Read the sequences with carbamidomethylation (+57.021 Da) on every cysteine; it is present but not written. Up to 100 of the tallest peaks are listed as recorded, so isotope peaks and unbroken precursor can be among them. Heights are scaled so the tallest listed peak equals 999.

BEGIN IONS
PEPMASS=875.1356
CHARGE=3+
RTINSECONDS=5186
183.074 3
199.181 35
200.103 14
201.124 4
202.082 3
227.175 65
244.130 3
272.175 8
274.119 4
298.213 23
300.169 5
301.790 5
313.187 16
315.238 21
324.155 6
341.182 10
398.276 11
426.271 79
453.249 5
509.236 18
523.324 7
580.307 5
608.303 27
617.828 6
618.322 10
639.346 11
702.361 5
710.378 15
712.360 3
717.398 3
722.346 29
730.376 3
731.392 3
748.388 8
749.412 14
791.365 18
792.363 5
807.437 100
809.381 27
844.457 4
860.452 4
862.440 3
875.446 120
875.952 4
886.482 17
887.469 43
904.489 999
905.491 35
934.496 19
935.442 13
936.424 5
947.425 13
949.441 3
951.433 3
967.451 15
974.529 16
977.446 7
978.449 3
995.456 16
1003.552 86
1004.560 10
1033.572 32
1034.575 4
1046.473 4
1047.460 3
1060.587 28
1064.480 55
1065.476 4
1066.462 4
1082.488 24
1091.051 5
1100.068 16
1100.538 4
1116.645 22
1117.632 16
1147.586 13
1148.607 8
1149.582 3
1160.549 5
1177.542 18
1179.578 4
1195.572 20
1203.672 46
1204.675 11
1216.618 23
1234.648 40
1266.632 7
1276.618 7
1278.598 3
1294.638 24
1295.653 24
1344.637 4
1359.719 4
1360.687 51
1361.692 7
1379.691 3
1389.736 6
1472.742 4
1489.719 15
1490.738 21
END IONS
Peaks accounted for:
| m/z | ion |
|---|---|
| 904.489 | y(8) |
| 807.437 | y(7) |
| 1003.552 | y(9) |
| 426.271 | b(4) |
| 227.175 | b(2) |
| 1203.672 | y(11) |
| 887.469 | y(8)-17 |
| 1234.648 | b(12) |
| 905.491 | y(8)+i |
| 199.181 | a(2) |
| 1033.572 | b(10) |
| 608.303 | int. PPEGQV |
| 1216.618 | b(12)-18 |
| 298.213 | b(3) |
| 1116.645 | y(10) |
| 1490.738 | b(14)-17 |
| 934.496 | b(9) |
| 509.236 | int. PPEGQ |
| 886.482 | y(8)-18 |
| 313.187 | int. LAQ |
| 710.378 | y(6) |
| 1489.719 | b(14)-18 |
| 200.103 | int. AQ |
| 749.412 | b(7) |
| 398.276 | a(4) |
| 639.346 | y(5) |
| 1204.675 | y(11)+i |
| 1004.560 | y(9)+i |
| 523.324 | b(5) |
| 1389.736 | y(12) |
| 324.155 | int. PPE |
| 1091.051 | y(20)-17(2+) |
| 274.119 | int. SW |
| 201.124 | int. SL |
| 1034.575 | b(10)+i |
| 202.082 | int. NS |
| 730.376 | y(13)-17(2+) |
Best match: LLAQPPEGQVNSWSLVPPAYTLSR
Reliability: 0.99
Monoisotopic mass: 2622.3806 Da
Precursor error: +1.7 ppm
Explained intensity: 71%
Backbone bonds with an ion: 15 of 23
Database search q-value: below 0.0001
Source protein: Probable vacuolar protein sorting-associated protein 16 homolog (SMACR_00085, A0A8S8ZK09)
Species: Sordaria macrospora
Observed mass: 2622.385 Da

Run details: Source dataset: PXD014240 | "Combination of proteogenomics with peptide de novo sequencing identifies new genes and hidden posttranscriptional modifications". The sample under study is from Sordaria macrospora. Sample details: strain: R19027 (wild type); genotype: wild type; genome: PRJNA391581; material: mycelium; time: 7 days; medium: BMM liquid medium; method: trypsin digestion, pH 8. Cleavage enzyme: trypsin.